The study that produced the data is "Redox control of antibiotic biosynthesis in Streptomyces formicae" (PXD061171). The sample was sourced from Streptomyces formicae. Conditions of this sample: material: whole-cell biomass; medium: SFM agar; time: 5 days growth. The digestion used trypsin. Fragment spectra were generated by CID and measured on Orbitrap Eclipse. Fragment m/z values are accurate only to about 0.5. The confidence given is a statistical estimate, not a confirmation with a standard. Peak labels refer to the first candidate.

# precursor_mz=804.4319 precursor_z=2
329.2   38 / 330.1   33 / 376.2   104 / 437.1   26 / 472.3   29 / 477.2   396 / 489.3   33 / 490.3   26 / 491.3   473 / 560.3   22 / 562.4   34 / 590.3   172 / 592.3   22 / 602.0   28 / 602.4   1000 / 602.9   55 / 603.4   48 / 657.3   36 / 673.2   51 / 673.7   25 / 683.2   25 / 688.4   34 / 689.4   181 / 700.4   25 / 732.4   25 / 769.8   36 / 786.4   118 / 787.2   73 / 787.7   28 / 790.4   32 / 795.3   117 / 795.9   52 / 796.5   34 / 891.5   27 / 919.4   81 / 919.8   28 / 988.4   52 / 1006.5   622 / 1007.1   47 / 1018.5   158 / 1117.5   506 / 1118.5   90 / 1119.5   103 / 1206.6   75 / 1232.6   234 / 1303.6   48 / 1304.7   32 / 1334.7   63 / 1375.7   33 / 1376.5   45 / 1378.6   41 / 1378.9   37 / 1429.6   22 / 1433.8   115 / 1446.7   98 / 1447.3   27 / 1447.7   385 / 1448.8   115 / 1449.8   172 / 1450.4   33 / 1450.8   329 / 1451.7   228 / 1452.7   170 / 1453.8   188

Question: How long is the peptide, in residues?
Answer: The peptide has 12 residues.

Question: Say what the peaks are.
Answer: 489.3 = y4; 602.4 = y5; 919.4 = y8; 1018.5 = y9; 1117.5 = y10; 1232.6 = y11; 376.2 = b1; 491.3 = b2; 590.3 = b3; 689.4 = b4; 891.5 = b6; 1006.5 = b7; 1119.5 = b8; 1206.6 = b9; 1334.7 = b10; 1433.8 = b11; 472.3 = y4-NH3; 700.4 = y6-NH3; 988.4 = b7-H2O; 562.4 = a3; 786.4 = b5-H2O or y7-H2O; 795.3 = parent-H2O^2; 1118.5 = y10+i

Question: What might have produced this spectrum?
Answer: (tmtpro)-ADVVDSDLSQVR
Probability correct: 0.99

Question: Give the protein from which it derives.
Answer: Putative sporulation protein K (KY5_0841, A0A291Q2A6), residues 342 to 353.

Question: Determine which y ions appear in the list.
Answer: y4, y5, y8, y9, y10 and y11.

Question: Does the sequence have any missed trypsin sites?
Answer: No, none.